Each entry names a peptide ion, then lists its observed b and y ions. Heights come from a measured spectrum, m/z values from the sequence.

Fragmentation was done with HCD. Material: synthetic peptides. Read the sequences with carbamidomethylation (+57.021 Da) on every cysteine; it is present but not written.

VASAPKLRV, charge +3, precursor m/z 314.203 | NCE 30
770.488 : 7 "y7"
683.456 : 15 "y6"
612.419 : 87 "y5"
515.366 : 31 "y4"
421.266 : 17 "y8²⁺"
412.261 : 4 "b8²⁺"
387.271 : 26 "y3"
385.748 : 15 "y7²⁺"
342.232 : 19 "y6²⁺"
306.713 : 100 "y5²⁺"
274.187 : 4 "y2"
258.187 : 2 "y4²⁺"
171.113 : 4 "b2"

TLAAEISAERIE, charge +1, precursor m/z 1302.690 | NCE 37
1201.642 : 6 "y11"
1155.637 : 9 "b11"
1088.558 : 7 "y10"
1042.553 : 44 "b10"
1017.521 : 7 "y9"
946.484 : 4 "y8"
886.452 : 3 "b9"
817.441 : 42 "y7"
757.409 : 4 "b8"
704.357 : 15 "y6"
686.372 : 8 "b7"
617.325 : 10 "y5"
599.340 : 12 "b6"
546.288 : 12 "y4"
486.256 : 62 "b5"
417.246 : 64 "y3"
357.213 : 65 "b4"
286.176 : 100 "b3"
261.145 : 9 "y2"
215.139 : 76 "b2"
148.060 : 3 "y1"

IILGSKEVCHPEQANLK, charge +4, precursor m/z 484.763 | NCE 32
1195.589 : 2 "y10"
1096.520 : 3 "y9"
936.490 : 4 "y8"
855.436 : 10 "y15²⁺"
799.431 : 58 "y7"
798.894 : 36 "y14²⁺"
770.383 : 10 "y13²⁺"
746.385 : 2 "b13²⁺"
726.867 : 14 "y12²⁺"
702.378 : 8 "y6"
662.819 : 17 "y11²⁺"
608.321 : 26 "y16³⁺"
598.298 : 8 "y10²⁺"
597.314 : 4 "b16³⁺"
573.336 : 10 "y5"
570.626 : 100 "y15³⁺"
548.764 : 5 "y9²⁺"
532.931 : 40 "y14³⁺"
513.924 : 8 "y13³⁺"
484.914 : 9 "y12³⁺"
468.749 : 5 "y8²⁺"
445.277 : 2 "y4"
400.219 : 43 "y7²⁺"
374.240 : 4 "y3"
260.197 : 6 "y2"
227.175 : 24 "b2"
147.113 : 19 "y1"

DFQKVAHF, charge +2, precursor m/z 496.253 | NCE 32
729.404 : 12 "y6"
689.362 : 32 "b6"
618.325 : 11 "b5"
601.346 : 41 "y5"
519.256 : 10 "b4"
473.251 : 26 "y4"
413.714 : 18 "b7²⁺"
391.161 : 13 "b3"
374.182 : 43 "y3"
303.145 : 83 "y2"
263.103 : 13 "b2"
166.086 : 100 "y1"

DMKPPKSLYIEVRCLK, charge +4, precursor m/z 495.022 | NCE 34
1280.703 : 4 "y10"
1080.587 : 10 "y8"
917.524 : 22 "y7"
804.440 : 35 "y6"
801.955 : 27 "y13²⁺"
753.429 : 40 "y12²⁺"
704.903 : 17 "y11²⁺"
675.397 : 18 "y5"
640.855 : 55 "y10²⁺"
621.351 : 9 "y15³⁺"
597.339 : 26 "y9²⁺"
577.671 : 22 "y14³⁺"
576.329 : 10 "y4"
540.797 : 71 "y8²⁺"
534.973 : 100 "y13³⁺"
502.622 : 24 "y12³⁺"
472.222 : 10 "b4"
470.271 : 6 "y11³⁺"
459.266 : 33 "y7²⁺"
420.228 : 6 "y3"
402.723 : 6 "y6²⁺"
392.705 : 4 "b7²⁺"
375.170 : 5 "b3"
338.202 : 48 "y5²⁺"
260.197 : 9 "y2"
247.075 : 7 "b2"
147.113 : 44 "y1"

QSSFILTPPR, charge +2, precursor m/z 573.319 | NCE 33
1017.573 : 12 "y9"
930.541 : 38 "y8"
843.509 : 19 "y7"
696.440 : 44 "y6"
583.356 : 100 "y5"
563.282 : 1 "b5"
470.272 : 60 "y4"
450.198 : 4 "b4"
369.224 : 77 "y3"
303.130 : 6 "b3"
272.172 : 4 "y2"
216.098 : 19 "b2"
175.119 : 13 "y1"

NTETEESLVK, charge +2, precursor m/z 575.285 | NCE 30
1035.520 : 7 "y9"
934.473 : 89 "y8"
805.430 : 100 "y7"
704.383 : 29 "y6"
575.340 : 21 "y5"
518.264 : 3 "y9²⁺"
446.297 : 17 "y4"
446.188 : 2 "b4"
403.219 : 2 "y7²⁺"
359.265 : 6 "y3"
345.140 : 7 "b3"
246.181 : 14 "y2"
216.098 : 51 "b2"
147.113 : 21 "y1"

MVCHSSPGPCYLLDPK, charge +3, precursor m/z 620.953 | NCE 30
1276.491 : 1 "b11"
1159.582 : 2 "y10"
1113.427 : 6 "b10"
1062.529 : 6 "y9"
1005.507 : 11 "y8"
908.455 : 12 "y7"
865.405 : 2 "y15²⁺"
856.344 : 32 "b8"
815.871 : 1 "y14²⁺"
748.424 : 22 "y6"
702.270 : 23 "b6"
695.291 : 2 "b12²⁺"
638.749 : 4 "b11²⁺"
615.238 : 7 "b5"
585.361 : 14 "y5"
580.294 : 11 "y10²⁺"
557.217 : 6 "b10²⁺"
528.206 : 5 "b4"
503.257 : 15 "y8²⁺"
477.202 : 2 "b9²⁺"
472.277 : 9 "y4"
391.147 : 2 "b3"
359.193 : 4 "y3"
244.166 : 100 "y2"
231.116 : 4 "b2"
147.113 : 14 "y1"

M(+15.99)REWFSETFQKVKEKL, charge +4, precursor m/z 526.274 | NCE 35
1120.672 : 4 "y9"
1019.625 : 7 "y8"
982.409 : 3 "b7"
872.556 : 9 "y7"
853.366 : 4 "b6"
766.334 : 21 "b5"
744.498 : 19 "y6"
742.411 : 12 "y12²⁺"
668.877 : 79 "y11²⁺"
652.351 : 3 "y15³⁺"
625.361 : 25 "y10²⁺"
619.266 : 100 "b4"
560.840 : 61 "y9²⁺"
517.334 : 20 "y4"
510.316 : 21 "y8²⁺"
446.254 : 7 "y11³⁺"
436.782 : 5 "y7²⁺"
433.186 : 34 "b3"
427.187 : 6 "b6²⁺"
389.239 : 10 "y3"
383.671 : 6 "b5²⁺"
374.229 : 2 "y9³⁺"
310.136 : 19 "b4²⁺"
304.144 : 6 "b2"
260.197 : 32 "y2"
132.102 : 20 "y1"

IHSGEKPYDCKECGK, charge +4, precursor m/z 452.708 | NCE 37
1156.476 : 21 "y9"
1059.423 : 27 "y8"
896.360 : 40 "y7"
781.333 : 31 "y6"
779.337 : 5 "y13²⁺"
652.341 : 4 "b6"
642.789 : 7 "y10²⁺"
621.302 : 30 "y5"
578.742 : 47 "y9²⁺"
565.580 : 4 "y14³⁺"
530.215 : 24 "y8²⁺"
524.246 : 13 "b5"
519.894 : 5 "y13³⁺"
493.208 : 63 "y4"
490.883 : 3 "y12³⁺"
448.684 : 20 "y7²⁺"
395.204 : 3 "b4"
391.170 : 82 "y6²⁺"
386.164 : 11 "y9³⁺"
375.201 : 3 "b7²⁺"
364.165 : 71 "y3"
338.182 : 12 "b3"
311.155 : 5 "y5²⁺"
251.150 : 100 "b2"
204.134 : 39 "y2"
147.113 : 20 "y1"

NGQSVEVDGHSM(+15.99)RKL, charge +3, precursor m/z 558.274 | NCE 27
844.446 : 3 "y7"
779.886 : 16 "y14²⁺"
751.375 : 16 "y13²⁺"
714.342 : 1 "b7"
687.346 : 100 "y12²⁺"
650.365 : 3 "y5"
643.830 : 36 "y11²⁺"
594.296 : 47 "y10²⁺"
529.774 : 17 "y9²⁺"
480.240 : 6 "y8²⁺"
422.727 : 11 "y7²⁺"
387.162 : 4 "b4"
300.130 : 18 "b3"
172.072 : 13 "b2"

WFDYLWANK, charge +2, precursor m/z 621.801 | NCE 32
1096.489 : 5 "b8"
1056.515 : 53 "y8"
911.409 : 3 "b6"
909.446 : 100 "y7"
794.420 : 33 "y6"
725.329 : 7 "b5"
631.356 : 25 "y5"
518.272 : 55 "y4"
449.182 : 12 "b3"
334.155 : 10 "b2"
332.193 : 52 "y3"
261.156 : 31 "y2"
147.113 : 17 "y1"